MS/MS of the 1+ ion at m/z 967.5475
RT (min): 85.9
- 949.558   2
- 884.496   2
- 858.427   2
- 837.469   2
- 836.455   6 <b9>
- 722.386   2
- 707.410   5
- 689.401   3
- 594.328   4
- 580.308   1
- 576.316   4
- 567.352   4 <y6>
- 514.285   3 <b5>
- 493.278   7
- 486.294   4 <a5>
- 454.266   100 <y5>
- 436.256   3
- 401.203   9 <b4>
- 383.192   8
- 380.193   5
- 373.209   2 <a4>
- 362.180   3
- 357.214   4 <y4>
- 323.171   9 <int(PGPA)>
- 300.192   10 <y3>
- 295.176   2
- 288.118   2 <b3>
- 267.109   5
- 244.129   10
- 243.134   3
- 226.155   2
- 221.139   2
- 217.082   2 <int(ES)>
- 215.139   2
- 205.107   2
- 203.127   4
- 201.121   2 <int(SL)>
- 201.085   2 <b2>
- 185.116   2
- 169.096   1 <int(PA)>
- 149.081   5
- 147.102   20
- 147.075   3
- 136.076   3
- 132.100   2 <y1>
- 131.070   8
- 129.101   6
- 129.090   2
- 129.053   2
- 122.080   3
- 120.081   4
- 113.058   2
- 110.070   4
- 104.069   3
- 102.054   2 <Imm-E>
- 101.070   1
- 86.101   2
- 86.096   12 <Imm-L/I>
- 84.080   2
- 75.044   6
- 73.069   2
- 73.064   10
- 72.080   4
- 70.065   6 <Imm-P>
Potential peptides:
1. AESLIPGPAL	very high
Modified residues: none
Formula: C44H74N10O14
Error: +1.7 ppm
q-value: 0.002
Protein: Ceroid-lipofuscinosis neuronal protein 6 (CLN6, Q9NWW5)
Measured neutral mass: 966.540 Da
Order taken from the database: A1-E2, P8-A9

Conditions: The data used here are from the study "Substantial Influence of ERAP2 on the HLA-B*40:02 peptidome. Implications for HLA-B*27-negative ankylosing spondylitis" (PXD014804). This one is from Homo sapiens. Conditions of this sample: strain: HMy2.C1R transfected with HLA-B*40:02; material: B lymphoblastoid cells; extract: HLA class I-bound peptides (W6/32 immunoaffinity, acid elution). The peptides went into the measurement without being digested by a protease. Mass spectrometer Q Exactive, fragmentation HCD.